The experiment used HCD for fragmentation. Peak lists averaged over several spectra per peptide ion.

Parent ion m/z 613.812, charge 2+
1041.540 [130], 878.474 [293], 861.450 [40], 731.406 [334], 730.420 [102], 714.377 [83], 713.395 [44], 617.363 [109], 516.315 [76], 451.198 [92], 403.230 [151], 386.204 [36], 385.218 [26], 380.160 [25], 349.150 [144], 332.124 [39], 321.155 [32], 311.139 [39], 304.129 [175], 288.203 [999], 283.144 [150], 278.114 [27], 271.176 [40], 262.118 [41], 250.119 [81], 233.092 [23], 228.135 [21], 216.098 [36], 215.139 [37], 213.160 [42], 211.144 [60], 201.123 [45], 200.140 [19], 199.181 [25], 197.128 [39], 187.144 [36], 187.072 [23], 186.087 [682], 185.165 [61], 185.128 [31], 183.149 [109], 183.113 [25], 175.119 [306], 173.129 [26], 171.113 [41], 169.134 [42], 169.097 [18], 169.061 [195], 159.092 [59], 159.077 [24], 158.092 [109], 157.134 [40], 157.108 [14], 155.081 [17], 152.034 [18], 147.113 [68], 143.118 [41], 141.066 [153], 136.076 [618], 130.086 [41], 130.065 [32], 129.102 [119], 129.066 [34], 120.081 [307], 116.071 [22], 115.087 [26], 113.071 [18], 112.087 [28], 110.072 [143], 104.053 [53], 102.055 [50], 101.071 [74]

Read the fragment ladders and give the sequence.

The precursor sits at m/z 613.812 with charge 2+, so the neutral mass is 1225.609 Da.

y series, C-terminal residue first, counted from water plus a proton (19.018):
y1 175.119: +156.101 = R
y2 288.203: +113.084 = L/I
y3 403.230: +115.027 = possibly D
y4 516.315: +113.085 = L/I
y5 617.363: +101.048 = T
y6 731.406: +114.043 = N
y7 878.474: +147.068 = F
y8 1041.540: +163.066 = Y
What remains between the final y ion and the whole peptide (MH+)? 185.08 = maybe A + N, or G + Q; order not shown

Starting from a proton (1.007), the b series reads from the N-terminus:
b2 186.087: +185.080 = maybe A + N, or G + Q; order not shown
b3 349.150: +163.063 = Y

Result: <gap 185.080>YFNTL<gap 115.027>LR, incomplete where a mass is shown. Each L may be isoleucine.

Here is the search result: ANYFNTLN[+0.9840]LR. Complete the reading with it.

Gap 185.080 -> AN (185.080)
Gap 115.027 -> N[+0.9840] (115.027)
Its calculated mass is 1225.609 Da, and the precursor gives 1225.609.

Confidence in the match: 99%
Labelled peaks: 112.087 imm. R-17, 120.081 imm. F, 136.076 imm. Y, 157.108 y1-18, 158.092 a2, 169.061 b2-17, 175.119 y1, 186.087 b2, 187.144 int(TL-28), 197.128 int(TL-18), 215.139 int(TL), 216.098 int(NT), 250.119 int(NY-28), 262.118 int(FN), 271.176 y2-17, 278.114 int(NY), 283.144 int(YF-28), 288.203 y2, 311.139 int(YF), 321.155 a3, 332.124 b3-17, 349.150 b3, 385.218 y3-18, 386.204 y3-17, 403.230 y3, 516.315 y4, 617.363 y5, 713.395 y6-18, 714.377 y6-17, 731.406 y6, 861.450 y7-17, 878.474 y7, 1041.540 y8